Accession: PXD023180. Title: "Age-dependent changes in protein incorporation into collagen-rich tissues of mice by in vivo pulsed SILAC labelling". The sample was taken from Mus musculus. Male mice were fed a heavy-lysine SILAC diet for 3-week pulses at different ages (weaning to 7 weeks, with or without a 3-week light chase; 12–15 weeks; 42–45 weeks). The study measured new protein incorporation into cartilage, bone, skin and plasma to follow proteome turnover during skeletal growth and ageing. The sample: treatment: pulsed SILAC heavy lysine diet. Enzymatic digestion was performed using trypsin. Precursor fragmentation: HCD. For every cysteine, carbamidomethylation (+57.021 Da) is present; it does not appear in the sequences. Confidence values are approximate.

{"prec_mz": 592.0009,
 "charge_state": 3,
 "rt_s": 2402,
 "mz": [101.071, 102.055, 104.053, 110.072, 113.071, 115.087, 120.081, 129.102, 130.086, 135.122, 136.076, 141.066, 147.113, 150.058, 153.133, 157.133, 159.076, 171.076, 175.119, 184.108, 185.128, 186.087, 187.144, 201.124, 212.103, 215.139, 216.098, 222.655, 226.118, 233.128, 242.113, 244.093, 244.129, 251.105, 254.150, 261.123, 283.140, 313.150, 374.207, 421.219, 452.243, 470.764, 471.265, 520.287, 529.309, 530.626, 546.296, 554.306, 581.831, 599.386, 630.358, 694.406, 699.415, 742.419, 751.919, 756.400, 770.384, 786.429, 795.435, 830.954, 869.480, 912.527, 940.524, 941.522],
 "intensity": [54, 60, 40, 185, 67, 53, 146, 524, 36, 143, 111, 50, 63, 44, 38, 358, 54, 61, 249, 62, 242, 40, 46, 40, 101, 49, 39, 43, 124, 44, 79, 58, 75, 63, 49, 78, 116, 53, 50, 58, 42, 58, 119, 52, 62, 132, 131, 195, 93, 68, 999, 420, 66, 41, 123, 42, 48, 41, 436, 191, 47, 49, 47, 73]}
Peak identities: 175.119 -> y1+ +R; 222.655 -> y3++ +LR; 581.831 -> y9++; 630.358 -> y10++ +P; 694.406 -> y11++ +K; 751.919 -> y12++ +D; 795.435 -> y13++ +S; 530.626 -> y13+++; 830.954 -> y14++ +A; 554.306 -> y14+++; 185.128 -> b2+ +LA; 756.400 -> y6-NH3+; 869.480 -> y7-NH3+; 786.429 -> y13-H2O++; 254.150 -> b3-H2O+; 157.133 -> a2+; 141.066 -> AS-H2O internal; 159.076 -> AS internal; 233.128 -> PY-CO internal; 244.129 -> DK internal; 261.123 -> PY internal; 374.207 -> PYI internal; 102.055 -> Imm-E; 136.076 -> Imm-Y
Interpretation: LASDKPYILAEELRR
ID confidence: 99%
Formula: C79H132N22O24 | Error: +1.3 ppm | Explained intensity: 56% | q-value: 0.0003 | From protein: Alpha-actinin-2 (Actn2, Q9JI91) | Observed mass: 1772.981 Da | Peptide ends: one end was not made by the enzyme